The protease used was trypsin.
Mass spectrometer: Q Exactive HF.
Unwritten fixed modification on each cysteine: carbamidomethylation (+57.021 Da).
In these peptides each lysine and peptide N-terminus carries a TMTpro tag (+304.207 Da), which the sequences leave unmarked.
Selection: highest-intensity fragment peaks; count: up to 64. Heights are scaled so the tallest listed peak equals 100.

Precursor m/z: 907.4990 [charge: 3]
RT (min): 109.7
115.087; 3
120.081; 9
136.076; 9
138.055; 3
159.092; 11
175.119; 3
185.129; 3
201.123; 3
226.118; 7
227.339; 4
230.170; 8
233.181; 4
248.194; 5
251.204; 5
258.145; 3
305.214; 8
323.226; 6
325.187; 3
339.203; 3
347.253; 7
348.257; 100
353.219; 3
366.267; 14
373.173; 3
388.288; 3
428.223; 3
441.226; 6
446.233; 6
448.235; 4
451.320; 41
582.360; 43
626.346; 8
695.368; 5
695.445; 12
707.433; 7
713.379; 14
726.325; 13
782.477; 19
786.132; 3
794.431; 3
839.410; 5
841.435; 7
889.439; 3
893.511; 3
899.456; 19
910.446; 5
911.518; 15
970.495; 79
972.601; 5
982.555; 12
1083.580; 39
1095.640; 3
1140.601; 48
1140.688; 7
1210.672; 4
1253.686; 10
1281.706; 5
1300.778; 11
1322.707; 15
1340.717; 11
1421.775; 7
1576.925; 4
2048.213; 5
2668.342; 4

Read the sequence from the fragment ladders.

With m/z 907.4990 and charge 3+, the precursor has a neutral mass of 2719.475 Da.

y series, reading in from the C-terminus, initial value water plus a proton (19.018):
y1 451.320: +432.302 = K(+304.21)
y2 582.360: +131.040 = M
y3 695.445: +113.085 = L/I
y4 782.477: +87.032 = S
y5 911.518: +129.041 = E
y6 982.555: +71.037 = A
y7 1095.640: +113.085 = L/I
y8 1210.672: +115.032 = D
y9 1281.706: +71.034 = A
Whole peptide (MH+) minus the last y ion: 1438.78 = an open gap

Starting from a proton (1.007), the b series reads from the N-terminus:
b? 626.346: +625.339 = an open gap
b? 713.379: +87.033 = S
b? 899.456: +186.077 = W
b? 970.495: +71.039 = A
b? 1083.580: +113.085 = L/I
b? 1140.601: +57.021 = G
b? 1253.686: +113.085 = L/I
b? 1340.717: +87.031 = S

The complement of y 1281.706 lies 99.07 from b 1340.717: V

Result: <gap 625.339>SWALGLSVADLAESLMK, incomplete where a mass is shown. Mass does not tell L from I, so L stands for either.

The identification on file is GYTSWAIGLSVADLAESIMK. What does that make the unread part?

The gap of 625.339 is [TMTpro]-GYT, calculated 625.340.
The peptide's calculated mass is 2719.475 Da.

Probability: 99%
Fragment ions: 970.495 is b6, 1140.601 is b8, 582.360 is y2, 451.320 is y1, 1083.580 is b7, 899.456 is b5, 782.477 is y4, 911.518 is y5, 1322.707 is b10-H2O, 713.379 is b4, 695.445 is y3, 982.555 is y6, 1340.717 is b10, 159.092 is immonium W, 1253.686 is b9, 136.076 is immonium Y, 626.346 is b3, 305.214 is cleaved tag, 1421.775 is b11-H2O, 1281.706 is y9, 695.368 is b4-H2O, 1210.672 is y8, 893.511 is y5-H2O, 1095.640 is y7, 373.173 is internal SVAD, 258.145 is internal GLS, 185.129 is internal AI, 201.123 is internal LS